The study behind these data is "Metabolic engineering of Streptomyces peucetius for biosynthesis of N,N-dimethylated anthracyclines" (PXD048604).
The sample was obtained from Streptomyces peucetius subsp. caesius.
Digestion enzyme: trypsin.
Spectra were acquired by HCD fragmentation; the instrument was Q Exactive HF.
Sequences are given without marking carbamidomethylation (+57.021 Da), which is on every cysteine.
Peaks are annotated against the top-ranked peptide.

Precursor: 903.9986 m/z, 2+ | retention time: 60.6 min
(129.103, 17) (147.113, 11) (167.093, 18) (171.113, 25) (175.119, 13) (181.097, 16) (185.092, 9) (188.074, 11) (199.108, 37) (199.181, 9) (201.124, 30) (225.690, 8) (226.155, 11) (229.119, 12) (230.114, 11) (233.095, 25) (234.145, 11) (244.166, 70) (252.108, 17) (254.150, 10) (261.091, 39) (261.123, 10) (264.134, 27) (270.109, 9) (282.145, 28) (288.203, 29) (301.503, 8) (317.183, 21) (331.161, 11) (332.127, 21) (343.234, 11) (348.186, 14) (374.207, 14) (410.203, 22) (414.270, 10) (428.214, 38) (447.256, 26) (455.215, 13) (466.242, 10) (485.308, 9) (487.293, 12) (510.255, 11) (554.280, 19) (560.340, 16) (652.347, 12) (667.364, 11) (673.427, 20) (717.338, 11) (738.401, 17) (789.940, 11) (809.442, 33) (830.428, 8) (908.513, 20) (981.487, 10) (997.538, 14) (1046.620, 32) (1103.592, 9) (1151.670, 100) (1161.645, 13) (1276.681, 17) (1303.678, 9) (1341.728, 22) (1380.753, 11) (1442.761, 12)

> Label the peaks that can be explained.
- y1-H2O, 129.103
- y1, 147.113
- a2, 201.124
- y2-H2O, 226.155
- b2, 229.119
- y2, 244.166
- int(TTQ), 331.161
- y3, 343.234
- y4, 414.270
- int(PTTQ), 428.214
- int(PDEL), 455.215
- y5, 485.308
- b5-H2O, 510.255
- int(PDELV), 554.280
- int(PDELVL), 667.364
- y15++, 789.940
- y11, 1151.670

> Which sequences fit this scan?
* DLPTTQPDELVLAAVPK - 99%
Looks chimeric with: MEASLDDPYILIVNSK (2+, m/z 904.46): y2 234.145, b2 261.091, b3 332.127, y3 348.186, y4 447.256, y5 560.340, y6 673.427, y9 1046.620, y10 1161.645, y11 1276.681